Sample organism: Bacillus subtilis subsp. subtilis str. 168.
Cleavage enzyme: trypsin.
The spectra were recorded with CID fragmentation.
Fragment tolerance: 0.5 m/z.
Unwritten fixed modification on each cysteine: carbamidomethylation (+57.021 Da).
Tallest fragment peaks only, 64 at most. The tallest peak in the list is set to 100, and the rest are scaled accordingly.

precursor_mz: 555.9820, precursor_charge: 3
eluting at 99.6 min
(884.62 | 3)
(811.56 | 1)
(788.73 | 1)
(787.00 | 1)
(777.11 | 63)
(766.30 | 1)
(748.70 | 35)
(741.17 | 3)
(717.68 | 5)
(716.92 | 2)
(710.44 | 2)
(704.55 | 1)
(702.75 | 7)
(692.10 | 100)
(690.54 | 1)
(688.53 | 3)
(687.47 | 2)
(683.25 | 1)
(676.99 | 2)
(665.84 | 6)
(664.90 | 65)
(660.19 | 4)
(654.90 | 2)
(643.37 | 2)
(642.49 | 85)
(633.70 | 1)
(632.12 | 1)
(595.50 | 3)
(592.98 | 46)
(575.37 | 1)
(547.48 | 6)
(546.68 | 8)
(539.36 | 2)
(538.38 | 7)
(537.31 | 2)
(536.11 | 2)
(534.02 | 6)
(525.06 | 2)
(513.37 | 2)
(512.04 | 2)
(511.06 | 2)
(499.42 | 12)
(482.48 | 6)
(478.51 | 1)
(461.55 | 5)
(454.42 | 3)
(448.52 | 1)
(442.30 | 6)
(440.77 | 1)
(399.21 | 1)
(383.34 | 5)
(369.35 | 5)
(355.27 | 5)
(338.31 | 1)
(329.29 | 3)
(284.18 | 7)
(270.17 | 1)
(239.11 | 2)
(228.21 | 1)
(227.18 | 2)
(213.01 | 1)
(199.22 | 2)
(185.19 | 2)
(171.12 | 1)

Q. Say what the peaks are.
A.
m/z 595.50: y5
m/z 592.98: y10++
m/z 642.49: y11++ +V
m/z 692.10: y12++ +V
m/z 748.70: y13++ +I
m/z 499.42: y13+++
m/z 777.11: y14++ +G
m/z 284.18: b3 +IGI
m/z 383.34: b4 +V
m/z 482.48: b5 +V
m/z 716.92: b13++

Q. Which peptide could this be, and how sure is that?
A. {"IGIVVGRFNDFITSK": "99%"}

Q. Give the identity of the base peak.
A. The ion y12++ gives the peak at m/z 692.10; it corresponds to the last 12 residues (VVGRFNDFITSK), charge 2+.